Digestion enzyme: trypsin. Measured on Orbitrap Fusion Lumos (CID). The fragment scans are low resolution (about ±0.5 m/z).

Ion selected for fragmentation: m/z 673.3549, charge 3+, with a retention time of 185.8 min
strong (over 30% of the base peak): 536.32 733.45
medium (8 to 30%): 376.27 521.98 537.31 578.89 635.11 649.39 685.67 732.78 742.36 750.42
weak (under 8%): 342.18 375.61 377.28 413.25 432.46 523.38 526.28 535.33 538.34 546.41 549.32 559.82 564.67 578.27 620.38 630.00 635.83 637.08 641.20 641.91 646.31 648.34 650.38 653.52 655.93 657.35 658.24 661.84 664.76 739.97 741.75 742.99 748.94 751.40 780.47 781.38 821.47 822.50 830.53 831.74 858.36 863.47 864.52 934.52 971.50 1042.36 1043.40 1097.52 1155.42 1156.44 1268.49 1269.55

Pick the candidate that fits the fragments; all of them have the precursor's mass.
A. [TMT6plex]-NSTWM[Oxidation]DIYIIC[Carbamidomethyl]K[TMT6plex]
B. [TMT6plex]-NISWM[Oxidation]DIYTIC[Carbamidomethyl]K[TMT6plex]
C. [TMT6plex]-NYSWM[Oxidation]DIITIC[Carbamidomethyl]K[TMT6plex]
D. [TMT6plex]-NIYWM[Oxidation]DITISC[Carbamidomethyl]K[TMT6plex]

C
How many b and y ions match? 4 for A, 7 for B, 12 for C and 4 for D.

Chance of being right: 99%
What each peak is: 536.32 (y2+) | 537.31 (y2+ isotope) | 635.11 (b8++) | 376.27 (y1+) | 732.78 (b10-H2O++) | 685.67 (b9++) | 750.42 (y4+) | 742.36 (b10++) | 649.39 (y3+) | 521.98 (b6++) | 578.27 (b7++) | 751.40 (y4+ isotope) | 1042.36 (b6+) | 863.47 (y5+) | 546.41 (y7++) | 650.38 (y3+ isotope) | 780.47 (b4+) | 377.28 (y1+ isotope)